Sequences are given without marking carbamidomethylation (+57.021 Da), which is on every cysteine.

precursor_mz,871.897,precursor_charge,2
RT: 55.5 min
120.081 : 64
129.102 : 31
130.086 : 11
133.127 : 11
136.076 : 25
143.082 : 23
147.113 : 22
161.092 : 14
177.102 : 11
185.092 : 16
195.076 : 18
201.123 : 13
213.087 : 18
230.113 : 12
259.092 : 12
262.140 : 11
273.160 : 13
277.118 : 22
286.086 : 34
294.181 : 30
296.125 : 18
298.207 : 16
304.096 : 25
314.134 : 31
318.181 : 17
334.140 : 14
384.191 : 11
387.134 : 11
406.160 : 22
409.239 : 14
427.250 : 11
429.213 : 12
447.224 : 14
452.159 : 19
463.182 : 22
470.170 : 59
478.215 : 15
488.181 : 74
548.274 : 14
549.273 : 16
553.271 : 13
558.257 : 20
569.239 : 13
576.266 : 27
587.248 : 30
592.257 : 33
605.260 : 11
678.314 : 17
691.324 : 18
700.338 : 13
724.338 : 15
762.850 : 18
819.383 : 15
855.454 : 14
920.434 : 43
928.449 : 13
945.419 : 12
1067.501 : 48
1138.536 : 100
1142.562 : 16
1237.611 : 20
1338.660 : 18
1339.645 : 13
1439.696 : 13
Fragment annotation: y1 +K (147.113), y2 +D (262.140), y4 +SE (478.215), y5 +N (592.257), y6 +V (691.324), y7 +Q (819.383), y8 +T (920.434), y9 +F (1067.501), y10 +A (1138.536), y11 +V (1237.611), y12 +T (1338.660), y13 +T (1439.696), b2 +[Acetyl]-TC (304.096), b5 +TTV (605.260), y1-H2O (129.102), y1-NH3 (130.086), b2-H2O (286.086), b3-H2O (387.134), b4-H2O (488.181), b5-H2O (587.248), int. TV (201.123), int. TQ (230.113), int. VAF (318.181), imm. F (120.081)
Peptide: [Acetyl]-TCTTVAFTQVNSEDK - confident
Formula: C72H115N19O29S; Monoisotopic mass: 1741.7829 Da; Share of listed intensity explained: 49%; Taxon: Homo sapiens; Neutral mass: 1741.779 Da; Order taken from the database: T1-C2, S12-E13

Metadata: Species sampled: Homo sapiens. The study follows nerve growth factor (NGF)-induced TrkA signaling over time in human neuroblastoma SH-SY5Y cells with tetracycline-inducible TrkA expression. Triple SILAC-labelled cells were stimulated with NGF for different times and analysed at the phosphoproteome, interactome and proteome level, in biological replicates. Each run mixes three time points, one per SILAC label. Experimental condition: strain: SH-SY5Y; material: cells; genotype: tetracycline-inducible TrkA expression, induced; treatment: NGF, unstimulated control (SILAC mix); method: Q Exactive, triple SILAC labelling; extract: whole proteome, fractionated; silac time points: 0, 24, 48 h; fraction: F9. Proteolysis was carried out with trypsin. Ion dissociation was performed by HCD.